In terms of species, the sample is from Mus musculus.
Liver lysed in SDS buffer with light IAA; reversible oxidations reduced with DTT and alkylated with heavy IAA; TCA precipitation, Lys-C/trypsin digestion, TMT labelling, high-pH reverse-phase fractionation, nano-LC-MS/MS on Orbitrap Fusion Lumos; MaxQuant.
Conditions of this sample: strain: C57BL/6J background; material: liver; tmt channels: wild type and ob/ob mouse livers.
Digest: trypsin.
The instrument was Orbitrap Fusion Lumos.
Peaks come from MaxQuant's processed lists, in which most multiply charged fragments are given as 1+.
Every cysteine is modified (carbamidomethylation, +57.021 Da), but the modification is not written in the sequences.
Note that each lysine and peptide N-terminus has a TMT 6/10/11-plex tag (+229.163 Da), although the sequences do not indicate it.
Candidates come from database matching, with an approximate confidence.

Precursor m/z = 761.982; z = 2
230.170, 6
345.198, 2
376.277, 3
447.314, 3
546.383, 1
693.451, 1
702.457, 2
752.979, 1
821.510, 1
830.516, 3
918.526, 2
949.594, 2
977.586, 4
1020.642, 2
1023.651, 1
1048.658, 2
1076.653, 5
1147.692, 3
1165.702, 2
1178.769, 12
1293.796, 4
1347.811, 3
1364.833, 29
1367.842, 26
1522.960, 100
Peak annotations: 376.28 -> y1 +K | 447.31 -> y2 +A | 546.38 -> y3 +V | 693.45 -> y4 +F | 821.51 -> y5 +Q | 1178.77 -> y6 +K | 345.20 -> b1 +D | 702.46 -> b2 +K | 830.52 -> b3 +Q | 977.59 -> b4 +F | 1076.65 -> b5 +V | 1147.69 -> b6 +A | 949.59 -> a4 | 1048.66 -> a5 | 752.98 -> prec-H2O++ | 1522.96 -> prec | 230.17 -> whole tag
Assignment: DKQFVAK - very strong
Modified residues: only the fixed ones | Protein match: Staphylococcal nuclease domain-containing protein 1 (Snd1, Q78PY7) | Position in protein: 340-346 | Protein's organism: Mus musculus | Measured neutral mass: 1521.949 Da | Residues the ladder does not order: none